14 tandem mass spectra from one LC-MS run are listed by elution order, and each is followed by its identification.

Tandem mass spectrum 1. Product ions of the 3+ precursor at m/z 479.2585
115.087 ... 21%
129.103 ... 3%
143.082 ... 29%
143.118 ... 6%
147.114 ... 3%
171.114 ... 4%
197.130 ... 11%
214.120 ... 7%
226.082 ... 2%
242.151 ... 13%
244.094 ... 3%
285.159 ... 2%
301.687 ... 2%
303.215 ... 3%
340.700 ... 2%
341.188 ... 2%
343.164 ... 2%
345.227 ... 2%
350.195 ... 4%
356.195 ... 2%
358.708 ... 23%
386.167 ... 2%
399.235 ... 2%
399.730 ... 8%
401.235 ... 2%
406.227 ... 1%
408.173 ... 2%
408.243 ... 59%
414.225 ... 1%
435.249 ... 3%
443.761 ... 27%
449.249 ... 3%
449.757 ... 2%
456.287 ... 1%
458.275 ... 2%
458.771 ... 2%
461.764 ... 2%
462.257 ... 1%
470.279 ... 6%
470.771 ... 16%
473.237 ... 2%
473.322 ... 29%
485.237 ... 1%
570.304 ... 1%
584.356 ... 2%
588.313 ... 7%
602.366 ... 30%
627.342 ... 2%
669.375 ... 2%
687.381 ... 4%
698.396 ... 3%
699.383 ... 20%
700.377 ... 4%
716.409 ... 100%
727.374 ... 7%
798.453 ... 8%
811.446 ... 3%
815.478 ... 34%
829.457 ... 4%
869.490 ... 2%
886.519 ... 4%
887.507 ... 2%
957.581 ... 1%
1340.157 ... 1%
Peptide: DTDFKLNELRGK [90%]
Fragment matches: 147.114 y1, 473.322 y4, 602.366 y5, 301.687 y5++, 716.409 y6, 358.708 y6++, 957.581 y8, 129.103 y1-H2O, 584.356 y5-H2O, 698.396 y6-H2O, 699.383 y6-NH3, 350.195 y6-NH3++, 399.235 internal ELR

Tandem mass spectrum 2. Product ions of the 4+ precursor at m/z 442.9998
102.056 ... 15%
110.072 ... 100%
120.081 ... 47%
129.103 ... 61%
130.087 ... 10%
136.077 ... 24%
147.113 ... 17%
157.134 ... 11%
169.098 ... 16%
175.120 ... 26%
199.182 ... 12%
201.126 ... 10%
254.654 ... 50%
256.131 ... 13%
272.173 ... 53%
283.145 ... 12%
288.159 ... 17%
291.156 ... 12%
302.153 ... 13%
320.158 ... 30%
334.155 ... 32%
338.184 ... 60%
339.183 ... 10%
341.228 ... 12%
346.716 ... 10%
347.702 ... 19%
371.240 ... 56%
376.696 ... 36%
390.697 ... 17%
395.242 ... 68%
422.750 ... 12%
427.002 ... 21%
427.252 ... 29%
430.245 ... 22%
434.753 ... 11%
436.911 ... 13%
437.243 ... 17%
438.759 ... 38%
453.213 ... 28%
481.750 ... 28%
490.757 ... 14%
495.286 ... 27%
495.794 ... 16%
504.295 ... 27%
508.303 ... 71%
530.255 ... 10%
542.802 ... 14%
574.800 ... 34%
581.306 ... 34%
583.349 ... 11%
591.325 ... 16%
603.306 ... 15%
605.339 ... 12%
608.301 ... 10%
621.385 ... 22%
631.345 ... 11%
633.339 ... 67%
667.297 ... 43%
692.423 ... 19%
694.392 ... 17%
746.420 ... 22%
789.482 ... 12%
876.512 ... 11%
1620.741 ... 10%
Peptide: ERPM[Oxidation]HILSPAIHVPR [99%]
Fragment matches: 175.120 y1, 272.173 y2, 371.240 y3, 508.303 y4, 254.654 y4++, 621.385 y5, 692.423 y6, 346.716 y6++, 789.482 y7, 395.242 y7++, 876.512 y8, 438.759 y8++, 495.286 y13+++, 667.297 b5, 334.155 b5++, 390.697 b6++, 490.757 b8++, 574.800 b10++, 631.345 b11++, 430.245 y8-NH3++, 603.306 b5-CH4SO, 481.750 b8-H2O++, 102.056 a1, 427.002 prec-CH4SO++++, 169.098 internal PA, 201.126 internal LS, 256.131 internal SPA, 110.072 imm. H, 427.252 prec-CH4SO++++ isotope
Probable co-eluting peptide: RLAYEIKDYR (3+), giving 338.184 y2, 453.213 y3, 504.295 b4, 581.306 y4, 633.339 b5, 694.392 y5, 746.420 b6

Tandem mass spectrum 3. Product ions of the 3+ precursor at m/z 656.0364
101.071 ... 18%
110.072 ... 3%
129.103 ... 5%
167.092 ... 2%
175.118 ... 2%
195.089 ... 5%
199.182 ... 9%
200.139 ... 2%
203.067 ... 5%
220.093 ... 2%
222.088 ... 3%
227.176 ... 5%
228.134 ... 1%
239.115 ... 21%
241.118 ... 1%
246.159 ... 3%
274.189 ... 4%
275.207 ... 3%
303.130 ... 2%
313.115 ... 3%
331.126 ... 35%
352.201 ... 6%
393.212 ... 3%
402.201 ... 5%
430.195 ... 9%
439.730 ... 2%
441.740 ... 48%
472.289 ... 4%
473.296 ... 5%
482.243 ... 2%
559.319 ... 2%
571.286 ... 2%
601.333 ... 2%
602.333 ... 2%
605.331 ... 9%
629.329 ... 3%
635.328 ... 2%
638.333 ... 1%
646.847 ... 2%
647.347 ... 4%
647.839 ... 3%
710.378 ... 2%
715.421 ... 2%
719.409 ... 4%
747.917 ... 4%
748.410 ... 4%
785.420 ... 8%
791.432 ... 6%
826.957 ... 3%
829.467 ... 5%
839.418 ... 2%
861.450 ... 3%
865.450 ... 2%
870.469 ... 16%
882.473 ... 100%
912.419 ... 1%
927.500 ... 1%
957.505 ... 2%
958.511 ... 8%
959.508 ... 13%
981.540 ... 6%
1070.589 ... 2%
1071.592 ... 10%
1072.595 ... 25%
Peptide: LLSASGPFGGHLVRPSDKK [90%]
Fragment matches: 275.207 y2, 719.409 y13++, 747.917 y14++, 791.432 y15++, 826.957 y16++, 870.469 y17++, 227.176 b2, 129.103 y1-H2O, 199.182 a2, 110.072 imm. H
Probable co-eluting peptide: SDQVPPEIAEAR (2+), giving 175.118 y1, 203.067 b2, 246.159 y2, 331.126 b3, 430.195 b4, 559.319 y5, 785.420 y7, 882.473 y8, 981.540 y9

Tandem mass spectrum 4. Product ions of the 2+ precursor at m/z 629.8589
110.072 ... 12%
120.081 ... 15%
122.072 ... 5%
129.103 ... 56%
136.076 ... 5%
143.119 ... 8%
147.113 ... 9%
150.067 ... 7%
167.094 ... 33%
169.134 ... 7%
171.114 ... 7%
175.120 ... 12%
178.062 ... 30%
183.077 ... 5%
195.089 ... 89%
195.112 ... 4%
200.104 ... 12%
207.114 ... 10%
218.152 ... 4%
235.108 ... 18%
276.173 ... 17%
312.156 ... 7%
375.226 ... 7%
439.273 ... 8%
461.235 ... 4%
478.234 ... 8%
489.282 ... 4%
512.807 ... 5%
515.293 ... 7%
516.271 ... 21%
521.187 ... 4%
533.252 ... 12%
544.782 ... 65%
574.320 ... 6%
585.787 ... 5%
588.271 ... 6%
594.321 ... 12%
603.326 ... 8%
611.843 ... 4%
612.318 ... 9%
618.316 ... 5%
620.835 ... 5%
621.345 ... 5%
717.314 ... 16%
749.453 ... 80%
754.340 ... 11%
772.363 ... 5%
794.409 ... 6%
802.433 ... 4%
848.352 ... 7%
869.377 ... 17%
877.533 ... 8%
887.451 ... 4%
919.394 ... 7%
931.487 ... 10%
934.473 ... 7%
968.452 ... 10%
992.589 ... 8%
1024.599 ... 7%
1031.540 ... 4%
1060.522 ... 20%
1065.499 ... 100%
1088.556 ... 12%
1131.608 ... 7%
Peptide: AYFKPIHIGGR [90%]
Fragment matches: 175.120 y1, 749.453 y7, 375.226 y7++, 877.533 y8, 439.273 y8++, 1024.599 y9, 512.807 y9++, 235.108 b2, 207.114 a2, 621.345 prec-NH3++, 110.072 imm. H, 120.081 imm. F, 136.076 imm. Y

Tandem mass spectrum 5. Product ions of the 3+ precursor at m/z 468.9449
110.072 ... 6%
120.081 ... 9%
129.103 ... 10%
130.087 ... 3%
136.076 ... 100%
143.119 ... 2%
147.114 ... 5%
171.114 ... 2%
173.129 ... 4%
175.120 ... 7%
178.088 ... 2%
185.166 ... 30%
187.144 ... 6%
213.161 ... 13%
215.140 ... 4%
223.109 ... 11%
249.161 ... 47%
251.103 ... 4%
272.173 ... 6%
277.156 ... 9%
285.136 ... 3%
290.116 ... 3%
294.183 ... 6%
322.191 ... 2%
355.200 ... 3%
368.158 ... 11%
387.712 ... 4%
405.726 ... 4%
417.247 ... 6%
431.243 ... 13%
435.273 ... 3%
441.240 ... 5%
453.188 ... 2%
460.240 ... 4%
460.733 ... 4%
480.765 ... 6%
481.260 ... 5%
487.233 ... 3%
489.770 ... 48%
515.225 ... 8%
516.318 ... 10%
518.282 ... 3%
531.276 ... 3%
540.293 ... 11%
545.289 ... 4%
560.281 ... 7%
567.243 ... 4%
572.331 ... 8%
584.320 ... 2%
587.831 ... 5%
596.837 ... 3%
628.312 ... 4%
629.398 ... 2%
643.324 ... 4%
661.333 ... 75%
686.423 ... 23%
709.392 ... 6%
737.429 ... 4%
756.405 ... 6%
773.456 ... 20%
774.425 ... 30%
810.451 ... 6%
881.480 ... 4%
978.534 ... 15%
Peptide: LVLTPATHHLFR [99%]
Fragment matches: 175.120 y1, 322.191 y2, 435.273 y3, 572.331 y4, 709.392 y5, 355.200 y5++, 810.451 y6, 405.726 y6++, 881.480 y7, 441.240 y7++, 978.534 y8, 489.770 y8++, 540.293 y9++, 596.837 y10++, 213.161 b2, 417.247 b8++, 480.765 y8-H2O++, 481.260 y8-NH3++, 587.831 y10-H2O++, 185.166 a2, 110.072 imm. H, 120.081 imm. F

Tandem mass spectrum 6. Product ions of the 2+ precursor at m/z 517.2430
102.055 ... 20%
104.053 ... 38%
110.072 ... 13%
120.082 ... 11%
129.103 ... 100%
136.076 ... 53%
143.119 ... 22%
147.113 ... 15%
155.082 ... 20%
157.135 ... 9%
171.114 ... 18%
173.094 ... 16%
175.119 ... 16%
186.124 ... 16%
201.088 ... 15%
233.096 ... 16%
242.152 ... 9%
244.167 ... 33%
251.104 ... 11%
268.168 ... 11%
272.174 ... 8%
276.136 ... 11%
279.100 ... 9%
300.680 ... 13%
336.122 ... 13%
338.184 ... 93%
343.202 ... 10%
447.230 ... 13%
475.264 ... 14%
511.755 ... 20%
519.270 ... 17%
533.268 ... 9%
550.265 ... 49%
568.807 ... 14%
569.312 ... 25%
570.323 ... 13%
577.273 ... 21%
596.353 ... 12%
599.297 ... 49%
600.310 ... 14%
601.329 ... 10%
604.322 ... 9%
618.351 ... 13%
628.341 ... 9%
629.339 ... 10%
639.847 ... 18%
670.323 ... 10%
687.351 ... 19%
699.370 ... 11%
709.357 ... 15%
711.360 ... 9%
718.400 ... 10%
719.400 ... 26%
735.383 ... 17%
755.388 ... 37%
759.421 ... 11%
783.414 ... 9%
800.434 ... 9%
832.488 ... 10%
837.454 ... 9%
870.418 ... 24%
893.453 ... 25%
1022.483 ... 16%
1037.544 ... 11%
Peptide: YDGVGFGYR [99%]
Fragment matches: 175.119 y1, 338.184 y2, 599.297 y5, 755.388 y7, 870.418 y8, 279.100 b2, 336.122 b3, 251.104 a2, 120.082 imm. F, 136.076 imm. Y
Probable co-eluting peptide: QFKEIPGIMEGTGKPDYR (4+), giving 276.136 b2, 550.265 y4, 735.383 y6, 800.434 b7, 893.453 y8

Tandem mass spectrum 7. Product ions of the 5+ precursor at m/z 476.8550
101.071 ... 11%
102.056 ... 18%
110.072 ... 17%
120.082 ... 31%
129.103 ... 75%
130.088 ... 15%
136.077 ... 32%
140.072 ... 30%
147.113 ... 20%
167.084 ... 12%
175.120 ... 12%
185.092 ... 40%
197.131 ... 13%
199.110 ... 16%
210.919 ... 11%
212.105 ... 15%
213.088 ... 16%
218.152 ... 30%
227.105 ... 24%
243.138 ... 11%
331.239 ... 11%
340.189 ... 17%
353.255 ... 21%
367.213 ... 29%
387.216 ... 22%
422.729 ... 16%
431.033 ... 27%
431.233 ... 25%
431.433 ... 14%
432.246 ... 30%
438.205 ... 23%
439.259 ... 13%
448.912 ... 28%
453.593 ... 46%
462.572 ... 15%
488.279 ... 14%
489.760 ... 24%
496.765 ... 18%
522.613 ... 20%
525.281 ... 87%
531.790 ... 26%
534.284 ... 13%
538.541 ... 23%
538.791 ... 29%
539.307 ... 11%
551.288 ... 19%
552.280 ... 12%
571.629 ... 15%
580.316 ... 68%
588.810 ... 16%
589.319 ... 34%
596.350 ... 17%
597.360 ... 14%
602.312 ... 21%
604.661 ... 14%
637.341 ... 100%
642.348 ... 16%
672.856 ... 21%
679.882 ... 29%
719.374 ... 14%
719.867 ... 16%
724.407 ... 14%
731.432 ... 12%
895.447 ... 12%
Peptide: QTPEIVFKYDPSIEHGAHIAK [99%]
Fragment matches: 147.113 y1, 218.152 y2, 331.239 y3, 596.350 y6, 367.213 y7++, 488.279 y9++, 531.790 y10++, 580.316 y11++, 387.216 y11+++, 719.374 y13++, 522.613 y14+++, 571.629 y15+++, 604.661 y16+++, 642.348 y17+++, 431.033 y19^5, 129.103 y1-H2O, 130.088 y1-NH3, 422.729 y8-H2O++, 212.105 b2-H2O, 213.088 b2-NH3, 438.205 b4-H2O, 551.288 b5-H2O, 552.280 b5-NH3, 602.312 b10-H2O++, 101.071 a1, 340.189 internal PEI, 439.259 internal PEIV, 102.056 imm. E, 110.072 imm. H, 120.082 imm. F, 136.077 imm. Y, 431.233 y19^5 isotope, 431.433 y19^5 2nd isotope

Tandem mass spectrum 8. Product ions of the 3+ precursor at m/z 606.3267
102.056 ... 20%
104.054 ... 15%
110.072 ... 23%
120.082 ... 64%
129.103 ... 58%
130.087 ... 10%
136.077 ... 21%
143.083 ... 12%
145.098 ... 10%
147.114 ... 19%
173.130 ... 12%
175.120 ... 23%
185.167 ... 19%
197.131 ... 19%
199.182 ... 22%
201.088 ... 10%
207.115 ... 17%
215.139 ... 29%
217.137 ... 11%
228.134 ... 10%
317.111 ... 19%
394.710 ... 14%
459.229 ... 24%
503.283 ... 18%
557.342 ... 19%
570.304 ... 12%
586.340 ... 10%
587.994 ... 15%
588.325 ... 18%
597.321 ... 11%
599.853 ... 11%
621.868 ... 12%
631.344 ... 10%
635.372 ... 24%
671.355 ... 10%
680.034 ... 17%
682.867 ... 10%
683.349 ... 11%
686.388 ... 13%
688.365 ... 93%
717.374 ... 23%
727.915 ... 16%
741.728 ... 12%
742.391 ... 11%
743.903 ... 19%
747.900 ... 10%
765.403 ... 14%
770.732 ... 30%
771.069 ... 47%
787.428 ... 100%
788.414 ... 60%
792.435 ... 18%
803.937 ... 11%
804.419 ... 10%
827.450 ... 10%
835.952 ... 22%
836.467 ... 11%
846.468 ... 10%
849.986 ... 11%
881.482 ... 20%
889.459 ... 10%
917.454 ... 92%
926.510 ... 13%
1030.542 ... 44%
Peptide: TRPQSFAEIVGQAEGVK [99%]
Fragment matches: 147.114 y1, 503.283 y5, 631.344 y6, 688.365 y7, 787.428 y8, 570.304 b5, 717.374 b6, 788.414 b7, 394.710 b7++, 917.454 b8, 459.229 b8++, 1030.542 b9, 129.103 y1-H2O, 130.087 y1-NH3, 889.459 a8, 201.088 internal AE, 102.056 imm. E, 120.082 imm. F

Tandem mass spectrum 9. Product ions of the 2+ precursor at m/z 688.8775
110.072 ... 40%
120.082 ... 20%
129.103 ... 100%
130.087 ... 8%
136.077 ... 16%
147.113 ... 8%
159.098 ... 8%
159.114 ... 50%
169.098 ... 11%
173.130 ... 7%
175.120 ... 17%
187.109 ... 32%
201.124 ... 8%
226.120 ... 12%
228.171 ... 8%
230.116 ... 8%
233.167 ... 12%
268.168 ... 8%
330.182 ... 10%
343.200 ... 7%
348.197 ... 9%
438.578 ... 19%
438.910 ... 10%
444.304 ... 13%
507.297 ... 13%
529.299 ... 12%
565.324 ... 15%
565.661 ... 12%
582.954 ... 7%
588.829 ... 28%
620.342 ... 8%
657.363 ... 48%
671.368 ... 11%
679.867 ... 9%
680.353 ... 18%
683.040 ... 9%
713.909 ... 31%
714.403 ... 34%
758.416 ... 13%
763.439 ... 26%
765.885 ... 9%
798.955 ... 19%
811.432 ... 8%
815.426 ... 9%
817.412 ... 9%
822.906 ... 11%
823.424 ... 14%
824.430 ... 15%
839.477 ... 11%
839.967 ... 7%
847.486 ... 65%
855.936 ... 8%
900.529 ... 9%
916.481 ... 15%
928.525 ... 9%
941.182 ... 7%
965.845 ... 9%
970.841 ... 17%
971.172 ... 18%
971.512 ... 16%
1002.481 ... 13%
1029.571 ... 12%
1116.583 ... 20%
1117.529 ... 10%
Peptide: FLSLVQDAAVDAK [90%]
Fragment matches: 147.113 y1, 817.412 y8, 916.481 y9, 1029.571 y10, 1116.583 y11, 348.197 b3, 129.103 y1-H2O, 130.087 y1-NH3, 201.124 y2-NH3, 330.182 b3-H2O, 671.368 b6-NH3, 233.167 a2, 679.867 prec-H2O++, 680.353 prec-NH3++, 120.082 imm. F

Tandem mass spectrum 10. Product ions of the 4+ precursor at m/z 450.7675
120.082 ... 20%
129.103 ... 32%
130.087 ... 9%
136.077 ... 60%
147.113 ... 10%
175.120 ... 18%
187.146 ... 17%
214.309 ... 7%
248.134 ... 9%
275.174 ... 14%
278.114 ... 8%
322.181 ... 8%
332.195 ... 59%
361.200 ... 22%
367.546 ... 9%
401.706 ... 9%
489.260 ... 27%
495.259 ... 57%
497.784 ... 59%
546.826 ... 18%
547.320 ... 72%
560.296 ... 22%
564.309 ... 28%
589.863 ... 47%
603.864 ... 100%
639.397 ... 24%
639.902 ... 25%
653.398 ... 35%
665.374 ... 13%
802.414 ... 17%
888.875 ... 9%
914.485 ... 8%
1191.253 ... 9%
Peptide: GWRLPIRDVLVYGGAK [90%]
Fragment matches: 147.113 y1, 275.174 y3, 332.195 y4, 495.259 y5, 248.134 y5++, 497.784 b8++, 547.320 b9++, 603.864 b10++, 653.398 b11++, 129.103 y1-H2O, 130.087 y1-NH3, 278.114 internal YGG, 136.077 imm. Y

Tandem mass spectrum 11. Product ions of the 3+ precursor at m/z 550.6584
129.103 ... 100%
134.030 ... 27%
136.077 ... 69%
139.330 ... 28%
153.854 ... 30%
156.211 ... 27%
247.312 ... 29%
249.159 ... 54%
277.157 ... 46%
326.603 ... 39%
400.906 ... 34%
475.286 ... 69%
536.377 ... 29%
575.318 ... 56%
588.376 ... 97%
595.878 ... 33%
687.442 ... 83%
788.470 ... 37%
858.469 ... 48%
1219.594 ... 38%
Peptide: IYAVGALSSTVISQLK [90%]
Fragment matches: 475.286 y4, 588.376 y5, 687.442 y6, 277.157 b2, 575.318 b6, 129.103 y1-H2O, 249.159 a2, 136.077 imm. Y

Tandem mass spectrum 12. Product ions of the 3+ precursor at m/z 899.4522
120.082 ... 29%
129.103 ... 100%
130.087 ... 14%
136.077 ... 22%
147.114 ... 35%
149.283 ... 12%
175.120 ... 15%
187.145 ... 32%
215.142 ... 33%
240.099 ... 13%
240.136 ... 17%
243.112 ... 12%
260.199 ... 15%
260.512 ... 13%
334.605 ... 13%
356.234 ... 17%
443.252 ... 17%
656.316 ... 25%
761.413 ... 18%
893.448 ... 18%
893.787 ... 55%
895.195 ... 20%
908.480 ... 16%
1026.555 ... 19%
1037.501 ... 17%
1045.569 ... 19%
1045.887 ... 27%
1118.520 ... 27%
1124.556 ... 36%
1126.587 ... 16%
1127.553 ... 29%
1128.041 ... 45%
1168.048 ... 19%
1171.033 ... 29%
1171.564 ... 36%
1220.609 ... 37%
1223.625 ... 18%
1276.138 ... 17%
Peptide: KQVSPLDDEFAKDVSEFGSLDELK [90%]
Fragment matches: 147.114 y1, 260.199 y2, 761.413 y7, 908.480 y8, 1124.556 y10, 1223.625 y11, 1127.553 y20++, 1220.609 y22++, 356.234 b3, 129.103 y1-H2O, 130.087 y1-NH3, 240.136 b2-NH3, 893.448 prec-H2O+++, 893.787 prec-NH3+++, 120.082 imm. F

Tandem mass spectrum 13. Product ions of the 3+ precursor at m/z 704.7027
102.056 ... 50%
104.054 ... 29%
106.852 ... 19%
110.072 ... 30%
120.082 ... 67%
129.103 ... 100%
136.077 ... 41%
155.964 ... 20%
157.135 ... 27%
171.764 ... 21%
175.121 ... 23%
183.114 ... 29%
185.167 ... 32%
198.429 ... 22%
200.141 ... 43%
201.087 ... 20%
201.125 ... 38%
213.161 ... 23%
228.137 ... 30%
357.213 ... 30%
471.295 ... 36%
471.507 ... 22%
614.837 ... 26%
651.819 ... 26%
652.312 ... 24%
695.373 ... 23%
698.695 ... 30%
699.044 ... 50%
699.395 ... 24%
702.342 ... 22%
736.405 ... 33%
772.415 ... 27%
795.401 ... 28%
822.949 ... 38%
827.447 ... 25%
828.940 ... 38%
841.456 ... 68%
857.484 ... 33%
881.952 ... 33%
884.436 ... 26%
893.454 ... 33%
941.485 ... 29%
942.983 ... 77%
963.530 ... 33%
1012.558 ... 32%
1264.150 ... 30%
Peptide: QVVEALEDGAHNIFTLAER [90%]
Fragment matches: 175.121 y1, 736.405 y6, 963.530 y8, 614.837 y11++, 828.940 y15++, 893.454 y16++, 942.983 y17++, 228.137 b2, 884.436 b8, 941.485 b9, 200.141 a2, 698.695 prec-H2O+++, 102.056 imm. E, 110.072 imm. H, 120.082 imm. F

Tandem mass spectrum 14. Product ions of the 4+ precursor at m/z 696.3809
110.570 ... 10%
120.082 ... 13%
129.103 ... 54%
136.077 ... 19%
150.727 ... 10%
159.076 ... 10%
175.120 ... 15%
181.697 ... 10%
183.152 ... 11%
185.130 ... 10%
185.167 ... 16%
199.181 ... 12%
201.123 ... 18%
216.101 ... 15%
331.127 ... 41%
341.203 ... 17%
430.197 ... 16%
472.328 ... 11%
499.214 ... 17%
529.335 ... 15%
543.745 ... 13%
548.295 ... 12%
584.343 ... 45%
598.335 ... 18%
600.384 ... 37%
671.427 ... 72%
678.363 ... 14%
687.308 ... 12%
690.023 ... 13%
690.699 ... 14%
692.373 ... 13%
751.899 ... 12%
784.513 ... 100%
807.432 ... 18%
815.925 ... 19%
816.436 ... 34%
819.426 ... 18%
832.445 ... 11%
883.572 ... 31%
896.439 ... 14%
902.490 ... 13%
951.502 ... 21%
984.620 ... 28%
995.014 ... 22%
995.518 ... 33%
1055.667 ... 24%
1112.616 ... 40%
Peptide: VDKGLAPLSDGVQMMKPIADLDDLLK [90%]
Fragment matches: 902.490 y8, 1112.616 y10, 751.899 y13++, 815.925 y14++, 951.502 y17++, 995.014 y18++, 584.343 b6, 341.203 b7++, 129.103 y1-H2O, 548.295 y10-NH3++, 807.432 y14-NH3++, 995.518 y18++ isotope
Probable co-eluting peptide: TNDVAGDGTTTATVLAQAIIR (3+), giving 175.120 y1, 216.101 b2, 331.127 b3, 430.197 b4, 472.328 y4, 600.384 y5, 671.427 y6, 784.513 y7, 883.572 y8, 984.620 y9, 1055.667 y10

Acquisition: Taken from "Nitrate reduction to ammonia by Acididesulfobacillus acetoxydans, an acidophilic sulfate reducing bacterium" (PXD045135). Sampled organism(s): Acididesulfobacillus acetoxydans. Sample details: strain: DSM 29876; material: cells; medium: anoxic basal medium with glycerol and yeast extract; time: mid-exponential phase; treatment: nitrate as electron acceptor (20 mM nitrate). Digestion enzyme: trypsin. The instrument in this experiment was Orbitrap Exploris 480; ions were fragmented by HCD.